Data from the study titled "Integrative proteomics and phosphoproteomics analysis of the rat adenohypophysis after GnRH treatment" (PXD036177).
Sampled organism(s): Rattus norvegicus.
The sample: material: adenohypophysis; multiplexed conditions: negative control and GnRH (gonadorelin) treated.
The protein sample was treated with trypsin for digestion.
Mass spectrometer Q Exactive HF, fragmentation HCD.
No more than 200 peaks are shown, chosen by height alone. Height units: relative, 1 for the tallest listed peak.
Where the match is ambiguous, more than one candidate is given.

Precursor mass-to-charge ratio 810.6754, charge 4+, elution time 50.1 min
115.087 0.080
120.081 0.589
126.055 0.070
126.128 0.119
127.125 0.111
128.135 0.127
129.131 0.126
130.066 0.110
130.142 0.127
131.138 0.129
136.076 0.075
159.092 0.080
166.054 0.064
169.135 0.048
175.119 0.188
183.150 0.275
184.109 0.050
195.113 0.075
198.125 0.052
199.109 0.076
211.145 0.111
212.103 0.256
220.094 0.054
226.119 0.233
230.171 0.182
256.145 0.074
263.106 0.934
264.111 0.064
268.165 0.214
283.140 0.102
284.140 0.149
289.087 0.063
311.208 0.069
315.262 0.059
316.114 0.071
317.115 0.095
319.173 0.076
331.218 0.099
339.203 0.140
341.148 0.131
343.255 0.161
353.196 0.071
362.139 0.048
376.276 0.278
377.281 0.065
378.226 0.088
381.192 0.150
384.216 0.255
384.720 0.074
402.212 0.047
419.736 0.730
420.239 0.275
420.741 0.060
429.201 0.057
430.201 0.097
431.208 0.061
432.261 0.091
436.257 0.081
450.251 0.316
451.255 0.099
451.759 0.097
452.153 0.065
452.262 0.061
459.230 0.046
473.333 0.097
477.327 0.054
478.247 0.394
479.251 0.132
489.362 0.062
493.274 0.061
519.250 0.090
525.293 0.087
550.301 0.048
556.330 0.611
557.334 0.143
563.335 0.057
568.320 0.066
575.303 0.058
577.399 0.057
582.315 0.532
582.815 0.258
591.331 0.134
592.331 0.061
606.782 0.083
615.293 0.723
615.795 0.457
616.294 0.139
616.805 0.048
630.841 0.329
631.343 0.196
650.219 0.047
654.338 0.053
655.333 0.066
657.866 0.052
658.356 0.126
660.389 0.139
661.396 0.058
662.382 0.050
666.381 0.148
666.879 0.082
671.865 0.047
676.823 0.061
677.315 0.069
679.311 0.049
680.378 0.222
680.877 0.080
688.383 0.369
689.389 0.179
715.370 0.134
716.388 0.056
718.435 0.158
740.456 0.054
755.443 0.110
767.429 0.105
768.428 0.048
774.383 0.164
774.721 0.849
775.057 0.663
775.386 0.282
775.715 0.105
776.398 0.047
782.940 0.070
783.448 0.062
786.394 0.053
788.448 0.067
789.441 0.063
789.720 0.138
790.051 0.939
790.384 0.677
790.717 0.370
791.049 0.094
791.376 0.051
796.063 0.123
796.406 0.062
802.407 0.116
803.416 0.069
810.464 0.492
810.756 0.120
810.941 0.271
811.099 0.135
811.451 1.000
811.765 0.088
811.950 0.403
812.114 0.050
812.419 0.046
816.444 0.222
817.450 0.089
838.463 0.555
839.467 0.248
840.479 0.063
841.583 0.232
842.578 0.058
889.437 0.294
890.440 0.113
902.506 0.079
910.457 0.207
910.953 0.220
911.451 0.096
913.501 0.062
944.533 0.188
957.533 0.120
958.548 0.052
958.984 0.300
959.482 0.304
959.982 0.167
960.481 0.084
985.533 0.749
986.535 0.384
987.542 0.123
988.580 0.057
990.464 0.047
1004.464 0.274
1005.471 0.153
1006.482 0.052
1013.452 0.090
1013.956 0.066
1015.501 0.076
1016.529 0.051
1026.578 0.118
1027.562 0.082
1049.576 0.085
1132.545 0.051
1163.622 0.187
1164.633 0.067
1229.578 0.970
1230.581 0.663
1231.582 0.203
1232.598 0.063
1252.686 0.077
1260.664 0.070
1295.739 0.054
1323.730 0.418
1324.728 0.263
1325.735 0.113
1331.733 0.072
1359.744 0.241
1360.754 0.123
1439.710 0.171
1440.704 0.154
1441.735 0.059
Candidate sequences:
1. (+229.16)-TPQPNAFPLGAPPPWPIPQDSSGPELGSR [very strong, 99%]
Mods: a TMT 6/10/11-plex tag on the N-terminus; Error: +3.4 ppm; Backbone bonds with an ion: 18 of 28; Measured neutral mass: 3238.672 Da; Order not shown by the fragments: P2-Q3, P4-N5, P8-G10, P13-W15, P16-I17, P18-Q19, P24-E25, G27-S28
Matched peaks:
ion	m/z
y1	175.119
y3	319.173
y4	432.261
y6	658.356
y7	715.370
y8	802.407
y9	889.437
y10	1004.464
y12	1229.578
y12(2+)	615.293
y14	1439.710
y17(2+)	910.457
y18(2+)	958.984
b1	331.218
b3	556.330
b5	767.429
b6	838.463
b7	985.533
b10	1252.686
b11	1323.730
y12-NH3(2+)	606.782
a6	810.464
a7	957.533
a11	1295.739
internal-GAP	226.119
internal-PLG	268.165
internal-PNA	283.140
internal-IPQ	339.203
internal-PQD	341.148
internal-PPW	381.192
internal-PIPQ	436.257
internal-PPPW	478.247
internal-PPPWP	575.303
internal-PPWPI	591.331
internal-PPPWPI	688.383
immonium F	120.081
immonium W	159.092
whole tag	230.171
reporter	126.128
reporter	127.125
reporter	128.135
reporter	129.131
reporter	130.142
reporter	131.138
internal-PPPW 13C	479.251
b3 13C	557.334
internal-PPWPI 13C	592.331
y12(2+) 13C	615.795
y12(2+) 13C2	616.294
internal-PPPWPI 13C	689.389
b5 13C	768.428
y8 13C	803.416
b6 13C	839.467
y9 13C	890.440
y17(2+) 13C	910.953
y17(2+) 13C2	911.451
y18(2+) 13C	959.482
y18(2+) 13C2	959.982
y18(2+) 13C3	960.481
b7 13C	986.535
b7 13C2	987.542
y10 13C	1005.471
y10 13C2	1006.482
y12 13C	1230.581
y12 13C2	1231.582
b11 13C	1324.728
b11 13C2	1325.735
y14 13C	1440.704